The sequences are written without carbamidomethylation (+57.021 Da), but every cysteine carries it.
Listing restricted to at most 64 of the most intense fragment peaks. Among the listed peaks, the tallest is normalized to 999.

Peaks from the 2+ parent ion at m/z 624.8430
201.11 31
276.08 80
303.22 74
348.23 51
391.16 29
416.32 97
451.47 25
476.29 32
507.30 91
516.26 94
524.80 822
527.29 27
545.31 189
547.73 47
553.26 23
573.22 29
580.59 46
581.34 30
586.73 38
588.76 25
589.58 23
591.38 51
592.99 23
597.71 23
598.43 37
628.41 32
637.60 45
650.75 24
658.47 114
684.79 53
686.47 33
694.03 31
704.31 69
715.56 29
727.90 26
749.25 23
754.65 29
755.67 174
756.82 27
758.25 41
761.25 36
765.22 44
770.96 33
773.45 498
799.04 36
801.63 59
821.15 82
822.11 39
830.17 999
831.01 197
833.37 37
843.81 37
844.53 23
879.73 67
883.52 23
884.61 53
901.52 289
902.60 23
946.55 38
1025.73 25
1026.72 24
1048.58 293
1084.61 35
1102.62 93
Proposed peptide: ISKFSPIEEAK
Confidence: 75%
Also possible: ISFKSPIEEAK, probability 25%
These differ by one swap of neighbours.
Neutral mass: 1247.671 Da
Fragment annotation, taking the likeliest candidate:
mz,ion
507.30,b9-H2O(2+)
524.80,y9(2+)
545.31,b5-H2O
686.47,y6
755.67,b7-H2O
756.82,b7-H2O+i
773.45,y7
884.61,b8-H2O
1048.58,y9
1084.61,b10-H2O
1102.62,b10

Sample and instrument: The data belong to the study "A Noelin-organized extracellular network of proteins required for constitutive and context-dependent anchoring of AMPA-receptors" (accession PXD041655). Species in the dataset: Mus musculus and Rattus norvegicus. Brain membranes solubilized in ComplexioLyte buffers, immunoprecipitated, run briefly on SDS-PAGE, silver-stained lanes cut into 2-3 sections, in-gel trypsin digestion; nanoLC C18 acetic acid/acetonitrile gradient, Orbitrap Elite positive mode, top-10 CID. Sample details: method: Orbitrap Elite, nanoLC-MS/MS, CID top-10, positive; genotype: wild type; treatment: affinity purification with anti-GluA1-4 antibody mix. Protease for the digest: trypsin. Fragmentation was carried out by CID. MS2 resolution: low (0.5 m/z tolerance).